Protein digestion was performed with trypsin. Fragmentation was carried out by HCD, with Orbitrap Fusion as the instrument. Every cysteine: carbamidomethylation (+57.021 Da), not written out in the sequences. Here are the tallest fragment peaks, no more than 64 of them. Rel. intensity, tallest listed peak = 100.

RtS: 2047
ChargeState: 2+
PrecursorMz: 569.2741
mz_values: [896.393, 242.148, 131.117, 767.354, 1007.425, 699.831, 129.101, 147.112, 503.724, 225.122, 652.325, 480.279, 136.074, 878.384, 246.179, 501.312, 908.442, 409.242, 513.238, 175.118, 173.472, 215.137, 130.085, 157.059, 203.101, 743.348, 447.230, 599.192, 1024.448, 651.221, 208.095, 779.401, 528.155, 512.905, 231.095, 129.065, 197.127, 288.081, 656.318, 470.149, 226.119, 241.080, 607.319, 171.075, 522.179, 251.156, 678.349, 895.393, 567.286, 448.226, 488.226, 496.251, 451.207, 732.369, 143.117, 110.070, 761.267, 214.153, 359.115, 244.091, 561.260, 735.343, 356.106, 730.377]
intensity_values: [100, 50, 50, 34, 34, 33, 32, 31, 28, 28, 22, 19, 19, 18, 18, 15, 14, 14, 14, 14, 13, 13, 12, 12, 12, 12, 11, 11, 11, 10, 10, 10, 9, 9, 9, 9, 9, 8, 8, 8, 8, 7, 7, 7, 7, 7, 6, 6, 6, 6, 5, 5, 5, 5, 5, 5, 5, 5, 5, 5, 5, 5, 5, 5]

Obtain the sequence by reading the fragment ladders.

The neutral mass calculated from the precursor m/z 569.2741 and charge 2+ is 1136.534 Da.

y series, reading in from the C-terminus, initial value water plus a proton (19.018):
y1 147.112: +128.094 = K
y2 246.179: +99.067 = V
y3 409.242: +163.063 = Y
y4 480.279: +71.037 = A
y6 652.325: +172.046 = possibly D + G (order not shown)
y7 767.354: +115.029 = D
y8 896.393: +129.039 = E
y9 1024.448: +128.055 = Q
Delta mass, final y ion to intact peptide (MH+): 113.09 = L/I

From these steps alone: LQED<172.046>AYVK. Any L could be I.

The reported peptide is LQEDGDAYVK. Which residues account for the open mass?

Gap 172.046 -> GD (172.048)
Total: 1136.535 Da calculated, 1136.534 Da from the precursor.

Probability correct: 0.99
Marked peaks: 147.112 (y1) | 246.179 (y2) | 409.242 (y3) | 480.279 (y4) | 652.325 (y6) | 767.354 (y7) | 896.393 (y8) | 1024.448 (y9) | 242.148 (b2) | 129.101 (y1-H2O) | 130.085 (y1-NH3) | 878.384 (y8-H2O) | 1007.425 (y9-NH3) | 503.724 (y9-H2O++) | 225.122 (b2-NH3) | 214.153 (a2) | 244.091 (internal GDA) | 288.081 (internal DGD) | 359.115 (internal DGDA) | 136.074 (immonium Y)